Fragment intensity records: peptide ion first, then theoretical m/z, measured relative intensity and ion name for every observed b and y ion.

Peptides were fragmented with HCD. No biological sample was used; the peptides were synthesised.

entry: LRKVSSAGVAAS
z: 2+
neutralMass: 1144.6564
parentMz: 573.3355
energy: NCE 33
masses: [106.050,177.087,248.124,270.192,347.193,371.732,398.287,400.243,449.777,485.296,497.356,520.814,584.388,671.420,742.457,799.478,898.547,969.584,1040.621]
heights: [13.0,42.0,14.5,7.2,1.4,7.2,4.3,30.4,87.0,100.0,14.5,34.8,7.2,4.3,14.5,27.5,42.0,30.4,1.4]
ion: ["y1+","y2+","y3+","b2+","y4+","b7++","b3+","b8++","b9++","b10++","b4+","b11++","b5+","b6+","b7+","b8+","b9+","b10+","b11+"]

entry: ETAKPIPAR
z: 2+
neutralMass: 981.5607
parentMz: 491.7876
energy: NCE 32
masses: [175.119,231.098,277.176,302.135,341.224,343.209,427.266,456.293,553.346,681.441,752.478]
heights: [7.0,4.0,2.0,2.0,7.0,10.0,3.0,2.0,100.0,6.0,7.0]
ion: ["y1+","b2+","y5++","b3+","y6++","y3+","y8++","y4+","y5+","y6+","y7+"]

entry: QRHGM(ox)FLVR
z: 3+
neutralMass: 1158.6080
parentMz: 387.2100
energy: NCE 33
masses: [175.119,194.139,211.617,240.127,267.674,274.187,285.167,313.645,387.179,387.271,422.226,438.231,479.247,534.340,626.283,681.375,738.397,773.351]
heights: [74.0,2.0,37.0,32.0,2.0,69.0,26.0,11.0,5.0,100.0,8.0,3.0,23.0,92.0,4.0,4.0,2.0,2.0]
ion: ["y1+","y3++","b3++","b4++","y4++","y2+","b2+","b5++","b6++","y3+","b3+","y7++","b4+","y4+","b5+","y5+","y6+","b6+"]